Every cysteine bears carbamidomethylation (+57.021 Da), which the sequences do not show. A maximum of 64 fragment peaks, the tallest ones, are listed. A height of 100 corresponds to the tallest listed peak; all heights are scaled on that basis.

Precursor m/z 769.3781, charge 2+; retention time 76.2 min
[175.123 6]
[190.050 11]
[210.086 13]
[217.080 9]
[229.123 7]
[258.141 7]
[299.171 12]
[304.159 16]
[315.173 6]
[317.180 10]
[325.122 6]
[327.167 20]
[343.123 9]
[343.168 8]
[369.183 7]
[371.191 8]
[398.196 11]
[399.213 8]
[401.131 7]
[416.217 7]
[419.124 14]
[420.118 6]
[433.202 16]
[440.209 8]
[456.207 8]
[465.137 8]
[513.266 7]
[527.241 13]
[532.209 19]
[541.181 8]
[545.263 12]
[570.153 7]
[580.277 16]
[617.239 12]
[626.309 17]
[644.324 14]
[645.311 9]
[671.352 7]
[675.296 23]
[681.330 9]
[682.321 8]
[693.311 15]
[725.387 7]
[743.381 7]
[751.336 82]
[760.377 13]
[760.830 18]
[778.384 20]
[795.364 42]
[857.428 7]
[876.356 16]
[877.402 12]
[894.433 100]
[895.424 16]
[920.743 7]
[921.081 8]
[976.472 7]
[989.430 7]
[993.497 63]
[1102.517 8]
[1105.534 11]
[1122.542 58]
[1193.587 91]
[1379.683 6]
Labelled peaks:
mz,ion
894.433,y7
1193.587,y10
993.497,y8
1122.542,y9
795.364,y6
327.167,b4-H2O
626.309,b7-H2O
304.159,y2
580.277,y4
433.202,y3
644.324,b7
527.241,b6-H2O
760.377,precursor-H2O 2+
877.402,y7-NH3
545.263,b6
1105.534,b11
398.196,b5-H2O
681.330,y5
416.217,b5
725.387,b8-H2O
743.381,b8
857.428,b9
976.472,y8-NH3
1379.683,y12
Proposed sequence: ASSVAQ[Deamidated]VVNTFEER
Match probability: 0.99
Other possibilities: none found
Modified residues: deamidation on Q6
Theoretical neutral mass: 1536.7420 Da
Error: -0.2 ppm
Matched intensity: 55%
Bond coverage: 10 of 13
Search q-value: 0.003

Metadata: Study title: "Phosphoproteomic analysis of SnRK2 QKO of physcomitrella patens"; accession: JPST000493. The digesting enzyme was trypsin. MS used: TripleTOF 5600.